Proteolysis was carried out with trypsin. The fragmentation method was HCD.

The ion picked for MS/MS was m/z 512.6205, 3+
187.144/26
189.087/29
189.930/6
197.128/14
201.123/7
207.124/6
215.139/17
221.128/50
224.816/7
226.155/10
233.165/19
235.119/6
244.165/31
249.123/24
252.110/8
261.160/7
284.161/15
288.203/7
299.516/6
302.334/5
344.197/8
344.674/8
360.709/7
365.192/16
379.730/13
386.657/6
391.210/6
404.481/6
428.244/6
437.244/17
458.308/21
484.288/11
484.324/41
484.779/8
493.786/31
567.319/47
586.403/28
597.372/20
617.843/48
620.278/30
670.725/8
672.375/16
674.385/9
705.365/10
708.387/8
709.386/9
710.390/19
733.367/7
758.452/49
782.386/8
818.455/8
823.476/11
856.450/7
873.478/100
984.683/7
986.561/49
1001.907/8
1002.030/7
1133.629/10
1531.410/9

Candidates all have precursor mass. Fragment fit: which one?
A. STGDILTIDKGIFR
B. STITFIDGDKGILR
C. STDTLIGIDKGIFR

The answer is STITFIDGDKGILR, option B. Ion types: b and y; matched: 2 for A, 14 for B and 2 for C.

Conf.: 0.99
Fragment matches: {"187.144": "TI-CO internal", "189.087": "b_2", "197.128": "TI-H2O internal", "215.139": "TI internal", "221.128": "TF-CO internal", "233.165": "FI-CO internal", "249.123": "TF internal", "261.160": "FI internal", "284.161": "b_3-H2O", "288.203": "y_2", "379.730": "y_7²⁺", "437.244": "y_8²⁺", "458.308": "y_4", "484.779": "y_9-H2O²⁺", "493.786": "y_9²⁺", "567.319": "y_10²⁺", "586.403": "y_5", "617.843": "y_11²⁺", "674.385": "y_12²⁺", "758.452": "y_7", "856.450": "y_8-NH3", "873.478": "y_8", "986.561": "y_9", "1133.629": "y_10"}